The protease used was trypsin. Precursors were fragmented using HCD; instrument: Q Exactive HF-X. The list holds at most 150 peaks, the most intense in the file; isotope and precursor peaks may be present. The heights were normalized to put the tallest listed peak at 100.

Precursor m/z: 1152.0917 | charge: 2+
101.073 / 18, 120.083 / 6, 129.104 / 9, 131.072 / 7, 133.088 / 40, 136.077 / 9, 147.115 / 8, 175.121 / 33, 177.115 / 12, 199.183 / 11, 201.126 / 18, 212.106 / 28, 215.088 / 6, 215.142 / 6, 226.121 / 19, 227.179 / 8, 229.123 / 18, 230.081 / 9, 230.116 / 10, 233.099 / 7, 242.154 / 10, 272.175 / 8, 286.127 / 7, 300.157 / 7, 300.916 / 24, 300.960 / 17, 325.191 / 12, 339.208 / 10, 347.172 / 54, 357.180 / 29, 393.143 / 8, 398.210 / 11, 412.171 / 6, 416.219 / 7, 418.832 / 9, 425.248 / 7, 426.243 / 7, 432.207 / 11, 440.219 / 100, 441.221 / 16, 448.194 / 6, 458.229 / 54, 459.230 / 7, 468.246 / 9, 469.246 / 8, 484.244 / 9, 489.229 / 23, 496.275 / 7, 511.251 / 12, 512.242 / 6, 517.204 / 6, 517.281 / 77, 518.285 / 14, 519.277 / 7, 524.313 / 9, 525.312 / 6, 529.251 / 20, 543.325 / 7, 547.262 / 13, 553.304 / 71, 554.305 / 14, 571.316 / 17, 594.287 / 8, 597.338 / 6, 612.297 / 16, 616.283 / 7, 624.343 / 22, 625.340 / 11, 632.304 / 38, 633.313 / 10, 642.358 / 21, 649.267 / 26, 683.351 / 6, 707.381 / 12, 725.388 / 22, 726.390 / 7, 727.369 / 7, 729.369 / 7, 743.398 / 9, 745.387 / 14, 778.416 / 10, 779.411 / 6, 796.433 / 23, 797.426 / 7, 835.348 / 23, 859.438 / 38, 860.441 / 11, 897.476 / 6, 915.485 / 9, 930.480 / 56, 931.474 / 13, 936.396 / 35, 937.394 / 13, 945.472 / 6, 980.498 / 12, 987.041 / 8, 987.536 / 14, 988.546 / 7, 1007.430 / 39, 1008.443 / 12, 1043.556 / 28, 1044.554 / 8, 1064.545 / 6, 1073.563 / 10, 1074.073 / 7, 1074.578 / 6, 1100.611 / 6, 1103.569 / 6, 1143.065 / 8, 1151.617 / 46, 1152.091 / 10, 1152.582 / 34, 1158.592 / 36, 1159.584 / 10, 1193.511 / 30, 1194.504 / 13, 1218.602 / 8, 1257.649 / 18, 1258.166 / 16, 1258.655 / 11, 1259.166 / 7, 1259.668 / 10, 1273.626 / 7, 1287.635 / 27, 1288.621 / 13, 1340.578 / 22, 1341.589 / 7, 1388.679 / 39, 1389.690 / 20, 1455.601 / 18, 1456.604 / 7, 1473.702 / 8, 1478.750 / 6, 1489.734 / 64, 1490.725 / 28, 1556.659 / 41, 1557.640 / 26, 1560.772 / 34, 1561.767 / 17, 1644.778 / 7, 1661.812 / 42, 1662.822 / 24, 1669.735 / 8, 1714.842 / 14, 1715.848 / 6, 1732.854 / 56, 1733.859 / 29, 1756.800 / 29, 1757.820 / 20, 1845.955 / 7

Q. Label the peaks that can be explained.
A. 175.12 = y1 +R, 347.17 = y3 +GD, 517.28 = y5 +GI, 632.30 = y6 +D, 745.39 = y7 +I, 859.44 = y8 +N, 930.48 = y9 +A, 1043.56 = y10 +I, 1158.59 = y11 +D, 1287.64 = y12 +E, 1388.68 = y13 +T, 1489.73 = y14 +T, 1560.77 = y15 +A, 1661.81 = y16 +T, 1732.85 = y17 +A, 1845.96 = y18 +I, 229.12 = b2 +DL, 357.18 = b3 +Q, 458.23 = b4 +T, 571.32 = b5 +I, 642.36 = b6 +A, 743.40 = b7 +T, 915.49 = b9 +AT, 727.37 = y7-H2O, 1644.78 = y16-NH3, 1714.84 = y17-H2O, 440.22 = b4-H2O, 553.30 = b5-H2O, 624.34 = b6-H2O, 725.39 = b7-H2O, 796.43 = b8-H2O, 797.43 = b8-NH3, 897.48 = b9-H2O, 201.13 = a2, 543.33 = a5, 1143.07 = prec-H2O++, 1152.09 = prec++, 212.11 = int QT-H2O, 215.14 = int TI, 230.12 = int QT, 242.15 = int LQ, 300.16 = int DIA, 101.07 = imm(Q), 441.22 = b4-H2O 13C, 459.23 = b4 13C, 518.29 = y5 13C, 554.31 = b5-H2O 13C, 625.34 = b6-H2O 13C, 633.31 = y6 13C, 726.39 = b7-H2O 13C, 860.44 = y8 13C, 1044.55 = y10 13C, 1389.69 = y13 13C, 1490.73 = y14 13C, 1561.77 = y15 13C, 1662.82 = y16 13C, 1715.85 = y17-H2O 13C, 1733.86 = y17 13C

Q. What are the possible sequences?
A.
1. DLQTIATATTEDIANIDGIGDR | 99%